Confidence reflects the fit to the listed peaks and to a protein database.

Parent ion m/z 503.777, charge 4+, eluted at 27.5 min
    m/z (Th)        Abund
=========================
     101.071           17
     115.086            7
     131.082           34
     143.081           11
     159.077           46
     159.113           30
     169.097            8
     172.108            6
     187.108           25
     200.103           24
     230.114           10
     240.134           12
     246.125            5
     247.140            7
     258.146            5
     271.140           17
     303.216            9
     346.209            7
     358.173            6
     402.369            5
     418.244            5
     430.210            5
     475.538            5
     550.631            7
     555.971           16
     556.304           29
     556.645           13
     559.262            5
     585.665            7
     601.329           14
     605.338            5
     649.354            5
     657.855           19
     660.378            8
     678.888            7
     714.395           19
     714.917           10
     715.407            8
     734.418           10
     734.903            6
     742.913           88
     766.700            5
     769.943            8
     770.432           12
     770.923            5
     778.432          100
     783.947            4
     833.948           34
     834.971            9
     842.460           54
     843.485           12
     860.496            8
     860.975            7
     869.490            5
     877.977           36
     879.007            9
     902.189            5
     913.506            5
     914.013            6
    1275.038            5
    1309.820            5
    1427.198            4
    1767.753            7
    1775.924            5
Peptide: VSAAQAGLLRQQEELDRK - 99%
Elemental formula: C84H146N28O29 | Explained intensity: 72% | Backbone bonds with an ion: 11 of 17 | Species: Homo sapiens | Precursor neutral mass: 2011.079 Da
Peak annotations:
101.07	Imm-Q
115.09	internal AA-CO
131.08	internal SA-CO
143.08	internal AA
159.08	internal SA
159.11	a2
169.10	b2-H2O
172.11	internal AQ-CO
187.11	b2
200.10	internal AQ
230.11	internal SAA
240.13	b3-H2O
258.15	b3
271.14	internal AAQ
303.22	y2
358.17	internal SAAQ
418.24	y3
585.67	y15 3+
601.33	y9 2+
649.35	y10-NH3 2+
657.86	y10 2+
660.38	y5
714.40	y11 2+
742.91	y12 2+
778.43	y13 2+
833.95	y14-NH3 2+
842.46	y14 2+
877.98	y15 2+
913.51	y16 2+
914.01	y16 2+ iso1

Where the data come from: The biological source of the sample is Homo sapiens. The fragments were produced by HCD.